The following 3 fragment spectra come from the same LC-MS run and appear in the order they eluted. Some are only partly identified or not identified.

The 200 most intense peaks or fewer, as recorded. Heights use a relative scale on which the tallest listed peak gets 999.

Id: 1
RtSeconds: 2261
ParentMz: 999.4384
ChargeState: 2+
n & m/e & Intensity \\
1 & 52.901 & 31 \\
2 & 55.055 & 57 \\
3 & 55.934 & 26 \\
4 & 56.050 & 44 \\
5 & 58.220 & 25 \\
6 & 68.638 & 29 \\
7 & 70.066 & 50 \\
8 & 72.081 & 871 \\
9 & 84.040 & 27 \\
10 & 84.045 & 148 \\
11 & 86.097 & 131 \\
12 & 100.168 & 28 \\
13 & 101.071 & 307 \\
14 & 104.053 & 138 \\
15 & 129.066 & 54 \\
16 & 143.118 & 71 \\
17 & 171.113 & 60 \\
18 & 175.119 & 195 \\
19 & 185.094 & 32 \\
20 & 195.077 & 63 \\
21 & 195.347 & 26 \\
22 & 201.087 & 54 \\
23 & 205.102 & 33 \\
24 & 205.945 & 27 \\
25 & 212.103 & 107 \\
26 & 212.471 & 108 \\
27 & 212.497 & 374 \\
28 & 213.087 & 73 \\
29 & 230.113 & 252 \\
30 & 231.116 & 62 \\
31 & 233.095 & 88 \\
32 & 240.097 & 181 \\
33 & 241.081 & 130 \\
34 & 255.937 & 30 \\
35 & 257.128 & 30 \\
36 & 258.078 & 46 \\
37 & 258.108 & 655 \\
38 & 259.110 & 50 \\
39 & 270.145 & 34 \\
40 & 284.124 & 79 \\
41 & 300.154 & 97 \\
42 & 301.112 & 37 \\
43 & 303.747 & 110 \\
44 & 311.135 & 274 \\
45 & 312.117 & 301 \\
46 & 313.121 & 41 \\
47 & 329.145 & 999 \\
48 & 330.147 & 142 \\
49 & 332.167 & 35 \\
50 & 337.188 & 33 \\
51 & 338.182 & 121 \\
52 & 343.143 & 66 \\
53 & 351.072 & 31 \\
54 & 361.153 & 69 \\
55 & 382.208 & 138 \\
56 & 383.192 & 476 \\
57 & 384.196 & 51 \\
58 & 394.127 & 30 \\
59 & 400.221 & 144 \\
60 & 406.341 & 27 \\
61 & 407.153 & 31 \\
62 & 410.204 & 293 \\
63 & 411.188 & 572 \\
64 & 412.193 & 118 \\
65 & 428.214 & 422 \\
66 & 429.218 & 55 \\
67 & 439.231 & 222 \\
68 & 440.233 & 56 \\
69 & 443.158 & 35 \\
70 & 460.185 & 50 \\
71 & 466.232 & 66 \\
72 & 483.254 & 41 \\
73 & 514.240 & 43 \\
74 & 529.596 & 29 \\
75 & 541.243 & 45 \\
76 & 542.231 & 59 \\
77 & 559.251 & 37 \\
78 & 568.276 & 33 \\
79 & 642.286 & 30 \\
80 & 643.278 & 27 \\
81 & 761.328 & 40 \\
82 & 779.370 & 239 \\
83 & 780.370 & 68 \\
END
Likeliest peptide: QEAVMTQGDQMPNETYR (99%)
PTMs: none; Monoisotopic mass: 1996.8619 Da; Explained intensity: 76%; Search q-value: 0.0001; From protein: Transcription termination/antitermination protein NusA (nusA, A0ABM9MMN9); Order not shown by the fragments: Q1-E2, T6-M11, P12-N13
Interpreted peaks: b3 329.145, imm(V) 72.081, b2 258.108, b4-NH3 411.188, b4 428.214, a1 101.071, b3-NH3 312.117, b4-H2O 410.204, b3-H2O 311.135, a2 230.113, y6 779.370, y3 439.231, y1 175.119, b2-H2O 240.097, imm(E-H2O) 84.045, a4 400.221, b3 M+1 330.147, imm(M) 104.053, b2-NH3 241.081, y2 338.182, b4-NH3 M+1 412.193, int PN 212.103, int EAV 300.154, int MT 233.095, int AV-CO 143.118, int MTQ 361.153, y6 M+1 780.370, int MPN 343.143, int VM 231.116, int AV 171.113, b5-NH3 542.231, y3 M+1 440.233, b4 M+1 429.218, int EA 201.087, imm(P) 70.066, b2 M+1 259.110, b5-H2O 541.243, b3-NH3 M+1 313.121, int QGD 301.112, b5 559.251, int VMT 332.167, int MT-CO 205.102, y4 568.276, b6-H2O 642.286, b6-NH3 643.278

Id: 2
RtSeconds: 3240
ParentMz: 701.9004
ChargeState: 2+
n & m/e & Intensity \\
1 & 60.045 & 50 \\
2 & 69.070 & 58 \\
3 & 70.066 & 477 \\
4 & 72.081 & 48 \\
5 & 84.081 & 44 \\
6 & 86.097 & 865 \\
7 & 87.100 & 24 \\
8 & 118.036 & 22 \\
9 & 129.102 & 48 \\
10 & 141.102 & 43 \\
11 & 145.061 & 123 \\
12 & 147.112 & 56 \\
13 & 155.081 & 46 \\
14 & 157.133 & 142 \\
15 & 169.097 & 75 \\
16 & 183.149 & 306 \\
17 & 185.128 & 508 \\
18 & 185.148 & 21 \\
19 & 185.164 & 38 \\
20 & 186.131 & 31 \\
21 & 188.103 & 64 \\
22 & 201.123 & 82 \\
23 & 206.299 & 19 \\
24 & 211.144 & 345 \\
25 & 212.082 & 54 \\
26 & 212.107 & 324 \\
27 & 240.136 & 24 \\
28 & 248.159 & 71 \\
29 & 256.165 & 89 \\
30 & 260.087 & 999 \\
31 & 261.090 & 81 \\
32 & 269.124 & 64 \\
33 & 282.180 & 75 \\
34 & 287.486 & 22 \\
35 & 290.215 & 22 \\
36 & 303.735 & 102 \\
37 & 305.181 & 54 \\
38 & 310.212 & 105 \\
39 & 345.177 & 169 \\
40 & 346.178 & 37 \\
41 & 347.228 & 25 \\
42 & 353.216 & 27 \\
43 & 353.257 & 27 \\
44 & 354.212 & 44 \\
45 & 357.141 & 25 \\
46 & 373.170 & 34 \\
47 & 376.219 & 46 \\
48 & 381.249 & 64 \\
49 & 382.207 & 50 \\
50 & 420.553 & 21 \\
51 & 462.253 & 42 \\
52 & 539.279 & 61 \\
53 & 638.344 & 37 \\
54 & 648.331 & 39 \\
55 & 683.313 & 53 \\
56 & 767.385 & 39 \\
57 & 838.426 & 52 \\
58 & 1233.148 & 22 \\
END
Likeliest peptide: IAAPLVAEVYAGTK (99%)
PTMs: none; Monoisotopic mass: 1401.7868 Da; Explained intensity: 57%; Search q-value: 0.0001; From protein: 2-dehydropantoate 2-reductase (FTRO_0070590, A0A3F3H0X3); Order not shown by the fragments: I1-A2, L5-V6
Interpreted peaks: imm(L/I) 86.097, b2 185.128, imm(P) 70.066, int PL 211.144, int PL-CO 183.149, a2 157.133, int PLV 310.212, b3 256.165, int AP 169.097, int APL 282.180, y2 248.159, int APLV 381.249, y5 539.279, y1 147.112, y3 305.181, y8 838.426, imm(V) 72.081, y1-H2O 129.102, y4 376.219, imm(K-NH3) 84.081, int AP-CO 141.102, y7 767.385, y6 638.344, b2 M+1 186.131, b4 353.216, imm(L/I) M+1 87.100
Likely also present: SGDIPGNLWDVTK (2+, m/z 701.35): b2 145.061, b3 260.087, y3 347.228, b4 373.170, y4 462.253, y5 648.331

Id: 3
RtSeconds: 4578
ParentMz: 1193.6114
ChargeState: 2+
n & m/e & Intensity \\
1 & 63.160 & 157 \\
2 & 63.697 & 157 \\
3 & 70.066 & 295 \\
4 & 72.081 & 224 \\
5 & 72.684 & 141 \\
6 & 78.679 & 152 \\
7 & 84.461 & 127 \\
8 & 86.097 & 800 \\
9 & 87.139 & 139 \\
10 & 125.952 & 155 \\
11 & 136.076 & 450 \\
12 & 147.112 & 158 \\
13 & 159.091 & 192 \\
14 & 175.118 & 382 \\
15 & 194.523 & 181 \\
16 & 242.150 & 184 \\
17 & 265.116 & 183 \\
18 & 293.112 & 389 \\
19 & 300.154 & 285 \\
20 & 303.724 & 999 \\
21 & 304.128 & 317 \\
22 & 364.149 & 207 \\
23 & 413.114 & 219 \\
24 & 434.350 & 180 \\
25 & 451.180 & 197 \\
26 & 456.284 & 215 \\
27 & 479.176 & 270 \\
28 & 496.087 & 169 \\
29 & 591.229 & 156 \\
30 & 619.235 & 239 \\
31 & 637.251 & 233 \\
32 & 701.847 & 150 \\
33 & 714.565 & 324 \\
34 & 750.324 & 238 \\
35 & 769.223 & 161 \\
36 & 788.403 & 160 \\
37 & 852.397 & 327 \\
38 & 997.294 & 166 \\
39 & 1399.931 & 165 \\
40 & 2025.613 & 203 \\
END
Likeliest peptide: GTYEADIAILGIGFLPNTAM[+15.9949]FR (60%)
Interpreted peaks: imm(L/I) 86.097, imm(Y) 136.076, y1 175.118, y7 852.397, b3-H2O 304.128, imm(P) 70.066, int ADI 300.154, int YEAD 479.176, b6-H2O 619.235, b7 750.324, b6 637.251, int YEA 364.149, b4 451.180, y7-CH4SO 788.403

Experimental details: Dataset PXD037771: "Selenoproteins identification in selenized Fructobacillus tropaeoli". Organism(s): Fructobacillus tropaeoli. The study examines how the lactic acid bacterium Fructobacillus tropaeoli CRL 2034 makes selenoproteins. Cells were grown with 0 or 5 ppm selenium, and their cell-free extracts were separated by size-exclusion chromatography with selenium detection by ICP-MS. The main selenium peak was then digested and analysed by shotgun proteomics. Experimental condition: strain: CRL 2034; material: cell-free extract; medium: MRSf; time: 24 h growth; extract: size-exclusion chromatography selenium peak fraction, trypsin digest. Protease for the digest: trypsin. Fragment spectra were generated by HCD and measured on Q Exactive HF.